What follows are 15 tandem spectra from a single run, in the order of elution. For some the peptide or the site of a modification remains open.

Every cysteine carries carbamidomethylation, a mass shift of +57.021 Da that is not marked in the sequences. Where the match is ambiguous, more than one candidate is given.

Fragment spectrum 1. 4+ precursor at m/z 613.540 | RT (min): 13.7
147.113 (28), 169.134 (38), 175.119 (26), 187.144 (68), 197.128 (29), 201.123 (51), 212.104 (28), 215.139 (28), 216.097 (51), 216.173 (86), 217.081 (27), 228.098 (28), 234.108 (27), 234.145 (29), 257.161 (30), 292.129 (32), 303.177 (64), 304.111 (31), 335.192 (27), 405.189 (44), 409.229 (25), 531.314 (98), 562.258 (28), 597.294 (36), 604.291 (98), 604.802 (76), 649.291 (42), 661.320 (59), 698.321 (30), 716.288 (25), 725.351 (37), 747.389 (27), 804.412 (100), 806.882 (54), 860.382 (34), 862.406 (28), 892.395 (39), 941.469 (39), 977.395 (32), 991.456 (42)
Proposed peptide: GSTIETEQKEDKNEDSEPVTSK
Confidence: 90%
Elemental formula: C99H163N27O45
Calculated mass: 2450.1296 Da
Observed mass: 2450.131 Da
Residues whose order the peaks leave open: G1-I4, E5-N13, E14-D15, S16-E17, P18-V19
Annotation:
531.31	y5+
991.46	y9+
698.32	y18+++
234.15	y2+
228.10	b3-H2O+
147.11	y1+
335.19	y3+
747.39	y7+
Likely interfering peptide: STSHTSDFNPNSGSDQR, 3+, precursor 612.93. Ions: y1+ 175.12, y2+ 303.18, y5+ 562.26, y6+ 649.29, b7+ 716.29, y8+ 860.38, b9+ 977.40

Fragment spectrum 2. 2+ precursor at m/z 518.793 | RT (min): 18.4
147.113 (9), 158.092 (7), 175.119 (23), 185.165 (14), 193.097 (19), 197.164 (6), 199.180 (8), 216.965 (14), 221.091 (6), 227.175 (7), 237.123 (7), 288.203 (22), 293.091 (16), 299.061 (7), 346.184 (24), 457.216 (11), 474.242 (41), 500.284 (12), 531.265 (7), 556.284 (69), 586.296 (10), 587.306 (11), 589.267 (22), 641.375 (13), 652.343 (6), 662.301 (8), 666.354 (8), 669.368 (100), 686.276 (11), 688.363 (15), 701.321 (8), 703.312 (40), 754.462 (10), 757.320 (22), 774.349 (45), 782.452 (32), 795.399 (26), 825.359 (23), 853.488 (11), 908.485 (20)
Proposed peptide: KLEQLYSR
Confidence: 90%
Elemental formula: C46H77N13O14
Calculated mass: 1035.5713 Da
Observed mass: 1035.571 Da
Residues whose order the peaks leave open: Q4-S7
Annotation:
795.40	y6+
175.12	y1+
908.49	y7+
666.35	y5+
158.09	y1-NH3+
Likely interfering peptide: NGRVEIIANDQGNR, 3+, precursor 519.27. Ions: y3+ 346.18, y4+ 474.24, b5+ 556.28, y5+ 589.27, b6+ 669.37, y6+ 703.31, y7+ 774.35, b7+ 782.45, b8+ 853.49

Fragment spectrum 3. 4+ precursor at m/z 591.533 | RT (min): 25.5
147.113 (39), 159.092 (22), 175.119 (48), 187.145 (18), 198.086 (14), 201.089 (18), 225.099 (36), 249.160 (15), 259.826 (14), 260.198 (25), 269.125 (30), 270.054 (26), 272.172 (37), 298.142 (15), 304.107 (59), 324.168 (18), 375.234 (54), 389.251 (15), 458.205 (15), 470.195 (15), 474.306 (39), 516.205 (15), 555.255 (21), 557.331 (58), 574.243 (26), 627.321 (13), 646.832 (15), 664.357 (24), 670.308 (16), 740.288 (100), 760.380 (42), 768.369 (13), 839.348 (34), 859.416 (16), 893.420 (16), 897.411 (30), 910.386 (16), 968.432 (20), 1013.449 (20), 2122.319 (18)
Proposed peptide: SHVEDGDVAEAPRAEQDPAELK
Confidence: 90%
Elemental formula: C98H155N29O39
Calculated mass: 2362.1037 Da
Observed mass: 2362.103 Da
Residues whose order the peaks leave open: S1-H2, E4-D7, E10-A11, P12-D17, P18-E20
Annotation:
740.29	b7+
557.33	y5+
147.11	y1+
225.10	b2+
839.35	b8+
260.20	y2+
324.17	b3+
910.39	b9+
298.14	int(EAP)
627.32	y11++

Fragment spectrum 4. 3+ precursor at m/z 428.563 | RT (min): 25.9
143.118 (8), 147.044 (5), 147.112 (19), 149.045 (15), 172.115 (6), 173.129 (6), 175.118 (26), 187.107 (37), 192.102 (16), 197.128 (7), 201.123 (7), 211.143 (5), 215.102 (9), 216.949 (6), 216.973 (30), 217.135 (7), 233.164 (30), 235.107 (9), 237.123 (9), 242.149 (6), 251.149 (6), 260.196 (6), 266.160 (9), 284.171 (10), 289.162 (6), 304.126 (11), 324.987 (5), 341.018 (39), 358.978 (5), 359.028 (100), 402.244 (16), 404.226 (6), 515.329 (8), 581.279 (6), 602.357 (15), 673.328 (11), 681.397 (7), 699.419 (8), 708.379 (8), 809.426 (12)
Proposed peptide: FLDVTSSHIHK
Confidence: 90%
Elemental formula: C58H90N16O17
Calculated mass: 1282.6670 Da
Observed mass: 1282.667 Da
Residues whose order the peaks leave open: F1-V4, S6-I9
Annotation:
233.16	a2+
147.11	y1+
809.43	y7+
284.17	y2+
266.16	y2-H2O+
708.38	y6+

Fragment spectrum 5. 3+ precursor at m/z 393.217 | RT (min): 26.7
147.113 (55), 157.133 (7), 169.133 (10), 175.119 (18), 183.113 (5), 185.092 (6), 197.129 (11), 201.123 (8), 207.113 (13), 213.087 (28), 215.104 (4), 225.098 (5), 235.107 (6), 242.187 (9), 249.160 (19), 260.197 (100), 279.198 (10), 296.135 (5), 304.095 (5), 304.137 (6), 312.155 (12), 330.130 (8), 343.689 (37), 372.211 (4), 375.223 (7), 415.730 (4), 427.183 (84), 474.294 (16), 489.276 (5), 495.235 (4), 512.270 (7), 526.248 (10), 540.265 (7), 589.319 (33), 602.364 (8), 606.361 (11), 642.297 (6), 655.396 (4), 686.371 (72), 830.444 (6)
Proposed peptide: LYASHAQFIK
Confidence: 99%
Elemental formula: C56H84N14O14
Calculated mass: 1176.6291 Da
Observed mass: 1176.629 Da
Residues whose order the peaks leave open: L1-A3, A6-F8
Annotation:
260.20	y2+
147.11	y1+
589.32	precursor++
249.16	a2+
606.36	y5+
242.19	y2-H2O+
830.44	y7+
296.14	int(ASH)
415.73	y7++
372.21	y6++

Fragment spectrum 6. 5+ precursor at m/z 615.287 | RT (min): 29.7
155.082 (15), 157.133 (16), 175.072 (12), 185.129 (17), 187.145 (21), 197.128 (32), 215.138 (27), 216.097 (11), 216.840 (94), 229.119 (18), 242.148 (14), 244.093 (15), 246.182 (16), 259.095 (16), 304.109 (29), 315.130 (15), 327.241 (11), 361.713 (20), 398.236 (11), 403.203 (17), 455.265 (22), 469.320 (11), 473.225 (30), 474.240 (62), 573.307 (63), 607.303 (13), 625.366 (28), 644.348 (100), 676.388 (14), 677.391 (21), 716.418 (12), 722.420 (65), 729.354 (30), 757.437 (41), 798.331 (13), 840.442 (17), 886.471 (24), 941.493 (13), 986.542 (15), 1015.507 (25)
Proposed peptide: DDFKEVEKSDEDSDGDRPQASPGLGPGPK
Confidence: 60%
Observed mass: 3071.399 Da
Annotation:
722.42	y8+
625.37	y7+
455.27	y5+
361.71	y8++
398.24	y4+

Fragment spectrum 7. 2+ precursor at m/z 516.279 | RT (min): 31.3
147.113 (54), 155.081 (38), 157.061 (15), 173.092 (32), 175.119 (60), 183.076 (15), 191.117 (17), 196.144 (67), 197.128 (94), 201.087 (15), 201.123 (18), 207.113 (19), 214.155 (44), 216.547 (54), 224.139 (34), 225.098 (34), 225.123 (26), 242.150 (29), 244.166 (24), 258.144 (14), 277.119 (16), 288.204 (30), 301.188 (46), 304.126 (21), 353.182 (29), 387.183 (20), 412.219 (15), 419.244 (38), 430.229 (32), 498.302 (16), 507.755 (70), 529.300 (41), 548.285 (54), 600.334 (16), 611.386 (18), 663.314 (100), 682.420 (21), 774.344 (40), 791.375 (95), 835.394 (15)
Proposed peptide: SDFAIHTLK
Confidence: 90%
Elemental formula: C47H74N12O14
Calculated mass: 1030.5447 Da
Observed mass: 1030.543 Da
Residues whose order the peaks leave open: S1-F3, H6-L8
Annotation:
147.11	y1+
682.42	y6+
611.39	y5+
498.30	y4+
Likely interfering peptide: QLQDEMLR, 2+, precursor 516.76. Ions: y1+ 175.12, b2+ 242.15, y2+ 288.20, y3+ 419.24, y4+ 548.29, y5+ 663.31, y6+ 791.38

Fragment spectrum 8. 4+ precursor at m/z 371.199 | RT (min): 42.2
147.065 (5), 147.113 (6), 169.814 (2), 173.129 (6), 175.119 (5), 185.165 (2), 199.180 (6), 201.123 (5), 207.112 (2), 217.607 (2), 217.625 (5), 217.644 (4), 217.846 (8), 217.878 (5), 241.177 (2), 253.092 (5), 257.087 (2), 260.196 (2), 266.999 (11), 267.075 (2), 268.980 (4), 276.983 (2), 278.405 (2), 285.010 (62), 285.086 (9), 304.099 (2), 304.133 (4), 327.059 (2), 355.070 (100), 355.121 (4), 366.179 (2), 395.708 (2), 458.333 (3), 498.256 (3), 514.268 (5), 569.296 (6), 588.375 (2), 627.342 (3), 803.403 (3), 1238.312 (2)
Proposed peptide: LSLHDIPHAHWR
Confidence: 90%
Elemental formula: C68H100N22O16
Calculated mass: 1480.7688 Da
Observed mass: 1480.767 Da
Residues whose order the peaks leave open: L1-S2, L3-I6, P7-H8, H10-W11
Annotation:
173.13	a2+
569.30	y4+
175.12	y1+
201.12	b2+
803.40	y6+
498.26	y3+

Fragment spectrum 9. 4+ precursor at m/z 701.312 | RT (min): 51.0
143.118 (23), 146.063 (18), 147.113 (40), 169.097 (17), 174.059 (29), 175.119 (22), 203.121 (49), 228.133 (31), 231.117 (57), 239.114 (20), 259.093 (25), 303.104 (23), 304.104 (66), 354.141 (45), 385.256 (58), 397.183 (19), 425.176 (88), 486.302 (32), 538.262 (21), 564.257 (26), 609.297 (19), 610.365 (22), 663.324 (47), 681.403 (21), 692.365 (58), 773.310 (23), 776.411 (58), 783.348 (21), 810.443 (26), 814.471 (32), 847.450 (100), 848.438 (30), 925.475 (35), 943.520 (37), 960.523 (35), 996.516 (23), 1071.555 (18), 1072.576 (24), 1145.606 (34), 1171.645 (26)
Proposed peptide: (ac)-MEEYHRPCDEVGFNADEAHNIVK
Confidence: 90%
Elemental formula: C119H176N34O41S2
Calculated mass: 2801.2174 Da
Observed mass: 2801.219 Da
Residues whose order the peaks leave open: E3-G12, F13-N14, H19-V22
Annotation:
147.11	y1+
925.48	y8+
174.06	b1+
810.44	y7+
303.10	b2+
996.52	y9+
773.31	b12++
610.37	y5+
681.40	y6+
146.06	a1+

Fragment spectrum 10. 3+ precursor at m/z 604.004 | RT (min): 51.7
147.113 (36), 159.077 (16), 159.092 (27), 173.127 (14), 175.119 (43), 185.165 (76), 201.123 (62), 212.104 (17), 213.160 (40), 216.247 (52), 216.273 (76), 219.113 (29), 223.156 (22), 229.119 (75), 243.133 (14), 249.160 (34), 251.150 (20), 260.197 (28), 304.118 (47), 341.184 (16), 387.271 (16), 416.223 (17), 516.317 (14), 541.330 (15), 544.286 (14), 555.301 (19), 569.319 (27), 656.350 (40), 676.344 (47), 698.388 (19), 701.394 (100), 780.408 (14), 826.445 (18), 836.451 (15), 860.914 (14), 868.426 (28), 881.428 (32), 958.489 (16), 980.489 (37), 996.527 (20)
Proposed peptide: GRQNISPDKIPWSALK
Confidence: 90%
Elemental formula: C81H132N24O23
Calculated mass: 1808.9897 Da
Observed mass: 1808.990 Da
Residues whose order the peaks leave open: G1-I5, P7-D8, P11-A14
Annotation:
701.39	y6+
201.12	y4-NH3++
656.35	b6+
147.11	y1+
868.43	b8+
260.20	y2+
569.32	b5+
159.09	imm W
996.53	b9+
555.30	b10++
341.18	int(PDK)

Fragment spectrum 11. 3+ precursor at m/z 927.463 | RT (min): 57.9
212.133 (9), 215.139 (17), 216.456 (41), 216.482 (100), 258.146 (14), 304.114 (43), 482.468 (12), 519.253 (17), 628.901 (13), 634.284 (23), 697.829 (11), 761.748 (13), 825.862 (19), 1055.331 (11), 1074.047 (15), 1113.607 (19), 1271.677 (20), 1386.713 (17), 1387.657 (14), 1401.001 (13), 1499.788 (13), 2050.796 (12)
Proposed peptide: KFQDDPDGLHQLDGTPLTAEDIVQK
Confidence: 90%
Elemental formula: C121H190N32O43
Calculated mass: 2779.3665 Da
Observed mass: 2779.367 Da
Residues whose order the peaks leave open: K1-D4, P6-Q11, G14-T15, P16-K25
Annotation:
634.28	b5+
1271.68	y12+
1113.61	y10+
825.86	b15-NH3++
1386.71	y13+
519.25	b4+
1074.05	y20++
258.15	y2-NH3+
1499.79	y14+
697.83	b12++

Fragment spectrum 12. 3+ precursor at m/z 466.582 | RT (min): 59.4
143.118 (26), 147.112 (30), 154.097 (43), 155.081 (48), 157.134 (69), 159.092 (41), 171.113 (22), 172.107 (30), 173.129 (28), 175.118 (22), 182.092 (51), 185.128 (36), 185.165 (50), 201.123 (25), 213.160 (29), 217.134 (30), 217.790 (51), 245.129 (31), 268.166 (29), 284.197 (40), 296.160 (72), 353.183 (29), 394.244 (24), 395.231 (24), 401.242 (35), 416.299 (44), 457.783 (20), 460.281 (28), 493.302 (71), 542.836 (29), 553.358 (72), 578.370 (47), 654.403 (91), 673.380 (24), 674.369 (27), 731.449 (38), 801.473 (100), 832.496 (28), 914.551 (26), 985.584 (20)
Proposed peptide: SGPFVVHWLNNK
Confidence: 60%
Observed mass: 1396.724 Da
Annotation:
159.09	imm W
147.11	y1+
674.37	y5+

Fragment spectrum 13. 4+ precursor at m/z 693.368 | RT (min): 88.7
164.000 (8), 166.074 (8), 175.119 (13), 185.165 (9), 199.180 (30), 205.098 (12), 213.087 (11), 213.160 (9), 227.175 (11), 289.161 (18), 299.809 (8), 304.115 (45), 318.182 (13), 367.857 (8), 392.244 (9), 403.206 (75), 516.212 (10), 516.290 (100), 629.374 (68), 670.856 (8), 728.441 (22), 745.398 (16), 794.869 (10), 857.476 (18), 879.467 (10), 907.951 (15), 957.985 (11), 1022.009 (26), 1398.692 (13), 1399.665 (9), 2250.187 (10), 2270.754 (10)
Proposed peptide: YAFLLHGYQPAHPTFAVEVLINGGR
Confidence: 90%
Elemental formula: C131H192N34O33
Calculated mass: 2769.4391 Da
Observed mass: 2769.443 Da
Residues whose order the peaks leave open: Y1-H6, G7-H12, P13-A16
Annotation:
516.29	y5+
403.21	y4+
629.37	y6+
199.18	int(LL-CO)
1022.01	b18++
728.44	y7+
289.16	y3+
857.48	y8+
745.40	b6+
907.95	b16++
175.12	y1+
318.18	int(FAV)
1398.69	b12+
227.18	int(LL)
185.17	int(VL-CO)
213.16	int(VL)

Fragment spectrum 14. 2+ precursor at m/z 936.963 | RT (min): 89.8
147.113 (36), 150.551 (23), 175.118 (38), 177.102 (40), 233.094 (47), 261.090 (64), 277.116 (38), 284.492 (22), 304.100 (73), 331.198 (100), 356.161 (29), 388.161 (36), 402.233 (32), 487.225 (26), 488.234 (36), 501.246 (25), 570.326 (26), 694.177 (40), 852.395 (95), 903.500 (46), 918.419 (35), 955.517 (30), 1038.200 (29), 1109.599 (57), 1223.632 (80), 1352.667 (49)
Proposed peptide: EMLFEGGPGPWVLEPSK
Confidence: 90%
Elemental formula: C87H129N19O25S
Calculated mass: 1871.9128 Da
Observed mass: 1871.911 Da
Residues whose order the peaks leave open: E1-M2, L3-F4, P8-G9, P10-E14, P15-S16
Annotation:
331.20	y3+
1223.63	y12+
261.09	b2+
1109.60	y10+
1352.67	y13+
233.09	a2+
277.12	int(FE)
147.11	y1+
918.42	b9+
955.52	y8+
356.16	b3-H2O+

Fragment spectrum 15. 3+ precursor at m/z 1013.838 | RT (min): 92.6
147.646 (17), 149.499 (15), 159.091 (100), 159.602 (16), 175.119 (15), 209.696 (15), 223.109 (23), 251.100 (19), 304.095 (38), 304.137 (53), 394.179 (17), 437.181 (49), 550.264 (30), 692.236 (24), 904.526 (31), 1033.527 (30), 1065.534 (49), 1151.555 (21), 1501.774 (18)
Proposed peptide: SYWLSTTAPLPM(ox)MPVAEEDIRPYISR
Confidence: 30%
Other contenders: SYWLSTTAPLPMM(ox)PVAEEDIRPYISR, 30%
The fragments leave the site open.
Observed mass: 3038.492 Da
Annotation (top candidate):
159.09	imm W
1065.53	y18++
437.18	b3+
904.53	y7+
550.26	b4+
223.11	a2+
251.10	b2+
175.12	y1+

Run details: This sample is of Bos taurus origin. Sample details: material: anterior pituitary; treatment: high plane of nutrition; time: 21 weeks of age. enzyme=trypsin. Instrument: Q Exactive HF, HCD.